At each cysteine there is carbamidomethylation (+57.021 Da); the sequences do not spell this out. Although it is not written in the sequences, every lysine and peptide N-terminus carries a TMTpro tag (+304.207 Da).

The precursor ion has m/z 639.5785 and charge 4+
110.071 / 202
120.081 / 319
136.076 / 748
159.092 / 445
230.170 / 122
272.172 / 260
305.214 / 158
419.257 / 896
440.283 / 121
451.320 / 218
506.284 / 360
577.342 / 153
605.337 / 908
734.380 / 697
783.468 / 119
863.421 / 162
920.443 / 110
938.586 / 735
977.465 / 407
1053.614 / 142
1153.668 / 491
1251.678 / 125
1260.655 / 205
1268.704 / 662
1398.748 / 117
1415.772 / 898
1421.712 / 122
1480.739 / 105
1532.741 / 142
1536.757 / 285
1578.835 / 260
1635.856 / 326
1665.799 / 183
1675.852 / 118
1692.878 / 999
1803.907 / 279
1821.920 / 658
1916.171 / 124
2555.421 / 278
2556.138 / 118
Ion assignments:
110.07 → immonium H
120.08 → immonium F
136.08 → immonium Y
159.09 → immonium W
272.17 → y2
305.21 → tag ion
419.26 → b1
506.28 → y4
577.34 → a2
605.34 → b2
734.38 → b3
863.42 → b4
920.44 → b5
938.59 → y5
977.47 → b6
1053.61 → y6
1251.68 → y8-NH3
1268.70 → y8
1398.75 → y9-NH3
1415.77 → y9
1578.84 → y10
1635.86 → y11
1675.85 → y12-NH3
1692.88 → y12
1803.91 → y13-H2O
1821.92 → y13
Leading candidate: NWEEGGYFNTDKPHPR
Confidence in the match: 0.99
Molecular formula: C103[13C]14H169N27[15N]4O33 | Precursor mass error: -0.0 ppm | Explained intensity: 81% | Cleavages seen: 12 of 15 | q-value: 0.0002 | Protein match: Fatty acid CoA ligase Acsl3 (Acsl3, Q63151) | Species: Rattus norvegicus | Stretches of unproven order: N9-T10, P13-H14, P15-R16

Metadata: Sample from Rattus norvegicus. Sample conditions: material: hippocampus; time: young adult (8 weeks old at start); tmt mix: ethanol gavage and water gavage rats; fraction: 1. The enzyme used for digestion was trypsin. Source instrument: Q Exactive HF.